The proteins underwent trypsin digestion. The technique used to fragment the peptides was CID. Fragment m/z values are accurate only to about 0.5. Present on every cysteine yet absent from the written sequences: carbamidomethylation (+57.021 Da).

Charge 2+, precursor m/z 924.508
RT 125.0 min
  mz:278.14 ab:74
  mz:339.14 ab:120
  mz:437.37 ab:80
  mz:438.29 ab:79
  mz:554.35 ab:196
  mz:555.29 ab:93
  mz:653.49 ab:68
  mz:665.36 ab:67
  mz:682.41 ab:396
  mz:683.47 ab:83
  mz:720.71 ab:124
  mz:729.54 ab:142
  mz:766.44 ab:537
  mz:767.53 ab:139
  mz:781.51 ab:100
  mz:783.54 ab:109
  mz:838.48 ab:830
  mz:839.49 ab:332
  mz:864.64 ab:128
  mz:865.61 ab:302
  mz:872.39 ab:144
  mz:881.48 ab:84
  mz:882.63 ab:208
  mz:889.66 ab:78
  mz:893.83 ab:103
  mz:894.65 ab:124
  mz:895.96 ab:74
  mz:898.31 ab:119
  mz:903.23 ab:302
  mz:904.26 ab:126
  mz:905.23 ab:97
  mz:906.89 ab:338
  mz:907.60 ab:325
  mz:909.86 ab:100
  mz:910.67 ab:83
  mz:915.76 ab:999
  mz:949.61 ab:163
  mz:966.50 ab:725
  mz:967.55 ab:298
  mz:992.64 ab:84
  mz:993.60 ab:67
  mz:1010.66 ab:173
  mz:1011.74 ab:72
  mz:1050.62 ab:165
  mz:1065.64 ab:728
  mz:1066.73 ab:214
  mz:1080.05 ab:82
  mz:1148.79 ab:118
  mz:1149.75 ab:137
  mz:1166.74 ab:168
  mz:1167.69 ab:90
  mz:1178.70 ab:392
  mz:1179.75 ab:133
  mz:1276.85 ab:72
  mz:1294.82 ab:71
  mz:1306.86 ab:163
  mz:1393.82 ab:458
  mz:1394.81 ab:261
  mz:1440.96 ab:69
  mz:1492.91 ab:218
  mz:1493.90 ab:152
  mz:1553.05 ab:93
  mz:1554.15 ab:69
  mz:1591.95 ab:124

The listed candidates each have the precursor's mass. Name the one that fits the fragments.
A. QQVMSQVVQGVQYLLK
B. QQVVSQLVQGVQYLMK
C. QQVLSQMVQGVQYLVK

Option B. Tally of matched b and y ions: 2 for A, 18 for B and 2 for C.

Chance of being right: 99%
Explained peaks: 278.14 y2+, 554.35 y4+, 682.41 y5+, 781.51 y6+, 838.48 y7+, 966.50 y8+, 1065.64 y9+, 1178.70 y10+, 1306.86 y11+, 1393.82 y12+, 1492.91 y13+, 1591.95 y14+, 783.54 b7+, 882.63 b8+, 1010.66 b9+, 1166.74 b11+, 1294.82 b12+, 665.36 y5-NH3+, 949.61 y8-NH3+, 339.14 b3-NH3+, 437.37 b4-H2O+, 653.49 b6-NH3+, 766.44 b7-NH3+, 864.64 b8-H2O+, 992.64 b9-H2O+, 1050.62 b10-NH3+, 1148.79 b11-H2O+, 1149.75 b11-NH3+, 1276.85 b12-H2O+, 1440.96 b13-NH3+, 915.76 precursor-H2O++, 555.29 y4+ M+1, 683.47 y5+ M+1, 767.53 b7-NH3+ M+1, 839.49 y7+ M+1, 967.55 y8+ M+1, 1011.74 b9+ M+1, 1066.73 y9+ M+1, 1167.69 b11+ M+1, 1179.75 y10+ M+1, 1394.81 y12+ M+1, 1493.90 y13+ M+1